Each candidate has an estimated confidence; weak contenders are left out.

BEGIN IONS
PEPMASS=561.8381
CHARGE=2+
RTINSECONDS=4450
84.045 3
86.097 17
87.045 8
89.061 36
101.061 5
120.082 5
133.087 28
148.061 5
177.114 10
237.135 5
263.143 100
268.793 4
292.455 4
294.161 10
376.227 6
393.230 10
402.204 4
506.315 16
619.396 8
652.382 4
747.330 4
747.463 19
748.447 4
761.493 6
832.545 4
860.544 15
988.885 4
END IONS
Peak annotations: 263.143 -> y2+, 376.227 -> y3+, 294.161 -> b3+, 393.230 -> b4+, 506.315 -> b5+, 619.396 -> b6+, 747.463 -> b7+, 860.544 -> b8+, 237.135 -> int. HV, 84.045 -> immonium Q-NH3, 86.097 -> immonium L/I, 120.082 -> immonium F
Hits:
  VGHVLLQLPF | almost certain
Monoisotopic mass: 1121.6597 Da
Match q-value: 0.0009
Measured neutral mass: 1121.662 Da
Peptide ends: one end was not made by the enzyme

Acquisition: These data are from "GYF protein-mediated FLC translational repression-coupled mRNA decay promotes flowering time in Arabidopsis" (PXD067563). Sample origin: Arabidopsis thaliana. Experimental condition: material: seedlings; time: 1 week old; genotype: gyf-1 complemented with pGYF1-GYF1-GFP; treatment: GFP-Trap pull-down; extract: GFP-Trap immunoprecipitate, on-bead digest. Proteins were proteolysed with trypsin. These are HCD spectra acquired on Orbitrap Eclipse.